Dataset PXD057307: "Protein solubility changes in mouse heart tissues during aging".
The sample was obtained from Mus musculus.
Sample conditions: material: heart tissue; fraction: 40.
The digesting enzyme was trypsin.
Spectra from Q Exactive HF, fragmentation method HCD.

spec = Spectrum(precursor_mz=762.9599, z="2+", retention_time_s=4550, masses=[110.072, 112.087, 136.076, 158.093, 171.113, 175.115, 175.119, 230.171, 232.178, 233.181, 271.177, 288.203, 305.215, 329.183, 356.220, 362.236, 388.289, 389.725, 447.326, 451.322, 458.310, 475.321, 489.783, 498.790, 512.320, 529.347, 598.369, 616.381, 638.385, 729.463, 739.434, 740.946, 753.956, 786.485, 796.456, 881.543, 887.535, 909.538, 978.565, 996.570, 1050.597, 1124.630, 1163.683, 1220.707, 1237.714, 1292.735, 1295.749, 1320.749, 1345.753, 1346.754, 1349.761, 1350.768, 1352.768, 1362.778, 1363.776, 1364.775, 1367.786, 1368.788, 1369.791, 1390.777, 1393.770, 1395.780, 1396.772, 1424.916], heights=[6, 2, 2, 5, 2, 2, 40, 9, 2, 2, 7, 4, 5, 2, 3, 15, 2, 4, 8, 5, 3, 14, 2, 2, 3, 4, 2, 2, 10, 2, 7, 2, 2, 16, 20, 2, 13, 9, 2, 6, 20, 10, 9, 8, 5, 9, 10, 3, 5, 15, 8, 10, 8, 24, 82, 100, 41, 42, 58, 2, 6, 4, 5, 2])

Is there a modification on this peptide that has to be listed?
Yes, the following: a TMTpro tag on the N-terminus.

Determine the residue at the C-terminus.
It is arginine (R).

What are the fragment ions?
112.087 [Imm-R-NH3]; 136.076 [Imm-Y]; 158.093 [y1-NH3]; 175.119 [y1]; 271.177 [y2-NH3]; 288.203 [y2]; 305.215 [tag ion]; 329.183 [internal-GLSA]; 362.236 [b1]; 447.326 [a2]; 458.310 [y4]; 475.321 [b2]; 512.320 [y5-NH3]; 529.347 [y5]; 598.369 [y6-H2O]; 616.381 [y6]; 638.385 [b3]; 729.463 [y7]; 739.434 [b4]; 753.956 [precursor-H2O 2+]; 786.485 [y8]; 796.456 [b5]; 881.543 [a6]; 887.535 [y9]; 909.538 [b6]; 978.565 [b7-H2O]; 996.570 [b7]; 1050.597 [y10]; 1124.630 [b9]; 1163.683 [y11]; 1237.714 [b10]

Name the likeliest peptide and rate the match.
[TMTpro]-GIYTGLSAGLLR
Certainty: confident

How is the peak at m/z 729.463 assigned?
At m/z 729.463: y7, corresponding to the last 7 residues (LSAGLLR), charge 1+.

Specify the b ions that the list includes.
b1, b2, b3, b4, b5, b6, b7, b9 and b10.

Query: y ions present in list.
y1, y2, y4, y5, y6, y7, y8, y9, y10 and y11.